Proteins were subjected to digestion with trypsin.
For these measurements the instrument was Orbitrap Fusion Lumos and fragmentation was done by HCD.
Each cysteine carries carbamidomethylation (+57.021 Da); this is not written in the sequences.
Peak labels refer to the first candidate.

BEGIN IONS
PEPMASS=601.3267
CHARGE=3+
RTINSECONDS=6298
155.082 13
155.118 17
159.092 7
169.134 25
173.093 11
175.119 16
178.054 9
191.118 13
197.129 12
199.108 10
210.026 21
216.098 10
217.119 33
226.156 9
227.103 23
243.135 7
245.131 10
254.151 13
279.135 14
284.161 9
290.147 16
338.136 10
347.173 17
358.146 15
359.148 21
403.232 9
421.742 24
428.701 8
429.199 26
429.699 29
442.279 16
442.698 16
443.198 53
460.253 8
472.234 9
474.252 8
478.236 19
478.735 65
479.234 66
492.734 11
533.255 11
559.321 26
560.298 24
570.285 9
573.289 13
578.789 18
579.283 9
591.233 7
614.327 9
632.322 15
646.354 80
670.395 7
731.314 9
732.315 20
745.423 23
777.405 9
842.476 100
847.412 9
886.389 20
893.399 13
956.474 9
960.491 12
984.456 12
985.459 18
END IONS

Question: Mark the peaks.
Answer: 159.092 (imm W) | 175.119 (y1) | 191.118 (a2) | 284.161 (int PVS) | 290.147 (y2) | 347.173 (b3) | 403.232 (y3) | 421.742 (y8++) | 533.255 (b4) | 559.321 (y5) | 632.322 (b5) | 646.354 (y6) | 745.423 (y7) | 842.476 (y8) | 847.412 (b7) | 960.491 (b8)

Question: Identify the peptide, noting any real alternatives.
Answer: AFQWVSQLPVSGVLDR
P(correct): 0.99
Other candidates: none close

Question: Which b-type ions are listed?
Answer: b3, b4, b5, b7 and b8.

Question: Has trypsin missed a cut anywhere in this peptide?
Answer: Zero missed sites.

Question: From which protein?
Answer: Matrix metalloproteinase-28 (MMP28, Q9H239), residues 65 to 80.

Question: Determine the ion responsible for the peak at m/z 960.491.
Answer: The annotation at m/z 960.491 is b8, which stands for the first 8 residues (AFQWVSQL), charge 1+.